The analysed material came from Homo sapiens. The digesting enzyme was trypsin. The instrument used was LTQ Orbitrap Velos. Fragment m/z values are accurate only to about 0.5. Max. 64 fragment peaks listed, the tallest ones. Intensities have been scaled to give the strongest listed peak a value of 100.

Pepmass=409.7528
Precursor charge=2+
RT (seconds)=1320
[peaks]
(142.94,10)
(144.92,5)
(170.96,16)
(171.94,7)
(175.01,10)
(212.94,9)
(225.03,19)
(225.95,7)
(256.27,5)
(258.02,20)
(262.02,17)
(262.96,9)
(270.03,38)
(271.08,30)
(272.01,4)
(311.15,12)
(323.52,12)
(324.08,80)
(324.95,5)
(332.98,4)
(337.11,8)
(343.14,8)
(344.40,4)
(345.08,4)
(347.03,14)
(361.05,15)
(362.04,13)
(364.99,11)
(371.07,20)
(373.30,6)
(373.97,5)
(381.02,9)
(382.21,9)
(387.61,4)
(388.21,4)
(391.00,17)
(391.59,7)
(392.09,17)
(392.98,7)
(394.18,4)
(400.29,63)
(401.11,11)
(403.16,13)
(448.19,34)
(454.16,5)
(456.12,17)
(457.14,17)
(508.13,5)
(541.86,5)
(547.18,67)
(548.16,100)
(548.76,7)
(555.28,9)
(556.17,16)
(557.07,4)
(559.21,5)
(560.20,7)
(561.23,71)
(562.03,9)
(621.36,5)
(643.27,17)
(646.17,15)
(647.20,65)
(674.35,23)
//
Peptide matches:
1. SGLLTSLK, probability 95%
Modified residues: none; Elemental formula: C36H67N9O12; Calculated mass: 817.4909 Da; Matched intensity: 25%; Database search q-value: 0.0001; Protein's organism: Homo sapiens
Peak assignments:
561.23	y5
400.29	precursor-H2O(2+)
448.19	y4
674.35	y6
371.07	b4
258.02	b3
347.03	y3
562.03	y5 M+1
343.14	a4
454.16	b5-H2O
144.92	b2
559.21	b6